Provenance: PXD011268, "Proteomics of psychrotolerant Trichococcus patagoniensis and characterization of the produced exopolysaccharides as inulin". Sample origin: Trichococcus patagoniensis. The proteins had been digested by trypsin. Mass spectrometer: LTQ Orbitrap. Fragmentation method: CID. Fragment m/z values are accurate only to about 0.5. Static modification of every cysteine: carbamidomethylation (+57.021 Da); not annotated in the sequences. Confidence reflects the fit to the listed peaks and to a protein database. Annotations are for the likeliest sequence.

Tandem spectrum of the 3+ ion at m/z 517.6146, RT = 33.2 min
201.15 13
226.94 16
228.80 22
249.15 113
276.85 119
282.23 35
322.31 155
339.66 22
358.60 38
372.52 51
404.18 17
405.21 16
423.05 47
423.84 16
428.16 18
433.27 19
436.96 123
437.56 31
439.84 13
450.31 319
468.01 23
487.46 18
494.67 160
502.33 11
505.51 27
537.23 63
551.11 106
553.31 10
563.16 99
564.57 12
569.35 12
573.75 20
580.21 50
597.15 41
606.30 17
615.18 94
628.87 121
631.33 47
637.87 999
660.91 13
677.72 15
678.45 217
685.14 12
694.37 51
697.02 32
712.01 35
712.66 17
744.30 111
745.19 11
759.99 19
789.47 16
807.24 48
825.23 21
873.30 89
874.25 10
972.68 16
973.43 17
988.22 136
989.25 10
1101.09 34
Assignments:
y_10++ 637.87
y_3 450.31
y_5 678.45
b_8++ 494.67
y_2 322.31
b_8 988.22
b_7++ 436.96
y_10-H2O++ 628.87
b_2 276.85
a_2 249.15
b_6 744.30
b_9++ 551.11
y_4 563.16
b_10++ 615.18
b_7 873.30
b_6++ 372.52
y_11++ 694.37
y_6 807.24
b_5 631.33
y_4++ 282.23
y_5++ 339.66
b_6 13C 745.19
b_8 13C 989.25
b_7 13C 874.25
Leading candidate: YIKPELEDIQFR [0.99]
Monoisotopic mass: 1549.8140 Da | Explained intensity: 80% | Bonds covered: 8 of 11 | Organism: Trichococcus patagoniensis | Order taken from the database: K3-E5, F11-R12